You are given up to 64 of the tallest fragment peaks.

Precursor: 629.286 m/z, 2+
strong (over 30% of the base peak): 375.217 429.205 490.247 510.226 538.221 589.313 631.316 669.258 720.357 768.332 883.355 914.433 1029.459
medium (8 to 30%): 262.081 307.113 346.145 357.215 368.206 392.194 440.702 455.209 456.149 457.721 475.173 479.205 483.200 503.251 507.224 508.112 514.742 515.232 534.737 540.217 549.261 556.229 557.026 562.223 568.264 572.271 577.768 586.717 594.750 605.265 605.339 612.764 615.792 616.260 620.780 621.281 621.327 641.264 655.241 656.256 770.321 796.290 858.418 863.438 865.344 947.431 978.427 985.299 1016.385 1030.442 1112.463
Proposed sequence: DIDGHMVN[+0.9840]LDK, near certain
Formula: C52H84N14O20S
Monoisotopic mass: 1256.5707 Da
Intensity explained: 58%
Neutral mass: 1256.557 Da
Labelled peaks: 357.215 = y3-H2O | 375.217 = y3 | 429.205 = y7 2+ | 457.721 = y8 2+ | 483.200 = int. HMVN[+0.9840] | 490.247 = y4 | 510.226 = a5 | 515.232 = y9 2+ | 538.221 = b5 | 556.229 = b10 2+ | 589.313 = y5 | 620.780 = prec-NH3 2+ | 621.281 = prec-NH3 2+ isotope | 641.264 = a6 | 669.258 = b6 | 720.357 = y6 | 768.332 = b7 | 865.344 = b8-H2O | 883.355 = b8 | 914.433 = y8 | 978.427 = b9-H2O | 1029.459 = y9

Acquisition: Conditions of this sample: organism: Macaca fascicularis; material: sperm. Protein cleavage by trypsin. Mass spectrometer used: timsTOF Pro.